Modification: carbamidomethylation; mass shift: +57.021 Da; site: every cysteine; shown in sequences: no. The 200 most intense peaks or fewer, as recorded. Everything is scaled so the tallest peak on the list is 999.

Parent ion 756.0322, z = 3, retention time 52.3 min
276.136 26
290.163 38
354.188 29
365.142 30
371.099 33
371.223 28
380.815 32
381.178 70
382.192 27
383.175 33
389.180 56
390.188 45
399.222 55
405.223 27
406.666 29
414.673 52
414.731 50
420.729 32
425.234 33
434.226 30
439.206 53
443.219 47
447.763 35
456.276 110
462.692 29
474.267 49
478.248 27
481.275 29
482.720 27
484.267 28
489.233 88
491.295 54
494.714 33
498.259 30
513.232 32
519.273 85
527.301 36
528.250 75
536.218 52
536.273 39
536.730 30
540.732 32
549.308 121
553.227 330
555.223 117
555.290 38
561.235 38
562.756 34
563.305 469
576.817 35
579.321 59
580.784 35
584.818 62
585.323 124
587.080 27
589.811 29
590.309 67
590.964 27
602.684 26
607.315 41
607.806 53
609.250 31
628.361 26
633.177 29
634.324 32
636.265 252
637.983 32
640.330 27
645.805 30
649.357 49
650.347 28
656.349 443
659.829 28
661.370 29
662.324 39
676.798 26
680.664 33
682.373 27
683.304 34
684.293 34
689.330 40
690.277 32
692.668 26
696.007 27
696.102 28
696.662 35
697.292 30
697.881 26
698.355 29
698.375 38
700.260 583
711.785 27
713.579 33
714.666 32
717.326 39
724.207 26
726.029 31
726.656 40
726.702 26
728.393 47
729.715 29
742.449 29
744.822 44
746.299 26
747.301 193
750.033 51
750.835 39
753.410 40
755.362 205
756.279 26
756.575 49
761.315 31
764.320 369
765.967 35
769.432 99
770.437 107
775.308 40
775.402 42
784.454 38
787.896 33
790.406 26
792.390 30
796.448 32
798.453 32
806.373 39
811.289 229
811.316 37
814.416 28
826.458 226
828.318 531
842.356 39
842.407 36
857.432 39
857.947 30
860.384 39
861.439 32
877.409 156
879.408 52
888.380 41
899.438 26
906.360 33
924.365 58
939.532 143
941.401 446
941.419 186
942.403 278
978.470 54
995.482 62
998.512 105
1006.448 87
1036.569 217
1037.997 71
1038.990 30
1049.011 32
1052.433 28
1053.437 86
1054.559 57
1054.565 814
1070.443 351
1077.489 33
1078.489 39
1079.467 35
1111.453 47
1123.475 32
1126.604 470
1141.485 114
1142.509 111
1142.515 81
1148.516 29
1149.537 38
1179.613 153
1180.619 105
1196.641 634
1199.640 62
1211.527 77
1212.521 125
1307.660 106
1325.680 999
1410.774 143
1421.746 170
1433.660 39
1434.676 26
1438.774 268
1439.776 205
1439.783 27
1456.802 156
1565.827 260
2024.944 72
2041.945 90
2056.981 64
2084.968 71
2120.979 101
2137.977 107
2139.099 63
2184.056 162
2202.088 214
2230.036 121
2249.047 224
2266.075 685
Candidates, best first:
#1 KNYLHIGIDAAELQM(+15.99)GDSM(+15.99)K [99%]
Mods: oxidation on M15 and oxidation on M19
Formula: C96H156N26O33S2
Calculated monoisotopic mass: 2265.0770 Da
Precursor error: -1.0 ppm
Matched intensity: 56%
Cleavages seen: 13 of 19
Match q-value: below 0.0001
Measured neutral mass: 2265.075 Da
Peak identities: y2-18 at 276.136; y3 at 381.178; b3-17 at 389.180; int. IGID at 399.222; b7-17(2+) at 405.223; y8-17(2+) at 462.692; b9-17(2+) at 519.273; y5 at 553.227; b10(2+) at 563.305; b11-18(2+) at 589.811; b11-17(2+) at 590.309; y6-64 at 636.265; b5 at 656.349; y6 at 700.260; parent-18(3+) at 750.033; y7-64 at 764.320; b6 at 769.432; b14-17(2+) at 775.402; y7-17 at 811.289; b7 at 826.458; y7 at 828.318; b15(2+) at 857.432; y8-64 at 877.409; b8 at 939.532; y8 at 941.401; y8+i at 942.403; b18-17(2+) at 978.470; y9-64 at 1006.448; y9-18 at 1052.433; b9 at 1054.565; y9 at 1070.443; y10-64 at 1077.489; y10-64+i at 1078.489; y10-18 at 1123.475; y10 at 1141.485; y11-64 at 1148.516; b11-17 at 1179.613; b11-17+i at 1180.619; b11 at 1196.641; y11 at 1212.521; b12-18 at 1307.660; b12 at 1325.680; a13 at 1410.774; b13-17 at 1421.746; y14-64 at 1433.660; b13 at 1438.774; b13+i at 1439.776; b13+i at 1439.783; y19-17 at 2120.979; y19 at 2137.977; parent at 2266.075

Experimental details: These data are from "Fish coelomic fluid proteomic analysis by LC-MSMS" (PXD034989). Whole fluids stacked on NuPAGE gel and in-gel trypsin digested; HPLC fractions digested in solution. nanoLC on Aurora C18 column with 120 min (fluids) or 40 min (fractions) gradient, timsTOF Pro PASEF DDA. Enzymatic digestion was performed using trypsin. Instrument used: timsTOF Pro.